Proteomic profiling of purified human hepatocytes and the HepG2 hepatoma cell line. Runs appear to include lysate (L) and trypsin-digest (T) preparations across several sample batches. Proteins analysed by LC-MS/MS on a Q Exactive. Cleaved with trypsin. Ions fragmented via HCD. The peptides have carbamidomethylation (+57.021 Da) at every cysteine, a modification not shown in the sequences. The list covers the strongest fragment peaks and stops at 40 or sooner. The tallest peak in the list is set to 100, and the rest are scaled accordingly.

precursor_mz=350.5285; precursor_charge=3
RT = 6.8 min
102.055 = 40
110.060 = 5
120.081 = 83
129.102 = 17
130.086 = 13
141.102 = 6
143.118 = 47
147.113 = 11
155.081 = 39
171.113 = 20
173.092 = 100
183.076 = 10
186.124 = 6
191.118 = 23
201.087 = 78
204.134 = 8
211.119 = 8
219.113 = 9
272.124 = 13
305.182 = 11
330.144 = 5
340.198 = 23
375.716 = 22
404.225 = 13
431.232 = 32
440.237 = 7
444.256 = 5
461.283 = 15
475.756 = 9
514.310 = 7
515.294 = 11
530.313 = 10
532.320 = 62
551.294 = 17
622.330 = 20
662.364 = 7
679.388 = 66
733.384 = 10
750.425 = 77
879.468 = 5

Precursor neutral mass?
1048.564 Da = 3 × (m/z − 1.00728).

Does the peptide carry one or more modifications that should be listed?
No modifications to list.

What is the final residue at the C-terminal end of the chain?
It is lysine (K).

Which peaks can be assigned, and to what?
102.055 is immonium E | 120.081 is immonium F | 129.102 is y1-H2O+ | 130.086 is y1-NH3+ | 143.118 is a2+ | 147.113 is y1+ | 171.113 is b2+ | 173.092 is internal-AE-CO | 183.076 is internal-AE-H2O | 186.124 is y2-H2O+ | 191.118 is internal-AF-CO | 201.087 is internal-AE | 204.134 is y2+ | 219.113 is internal-AF | 272.124 is internal-AEA | 305.182 is y3+ | 340.198 is y6++ | 375.716 is y7++ | 431.232 is y8-H2O++ | 440.237 is y8++ | 444.256 is y4-NH3+ | 461.283 is y4+ | 475.756 is y9++ | 514.310 is y5-H2O+ | 515.294 is y5-NH3+ | 532.320 is y5+ | 662.364 is y6-NH3+ | 679.388 is y6+ | 750.425 is y7+ | 879.468 is y8+

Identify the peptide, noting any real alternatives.
* VAEAFARTGK (high, 99%)

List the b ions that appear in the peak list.
b2.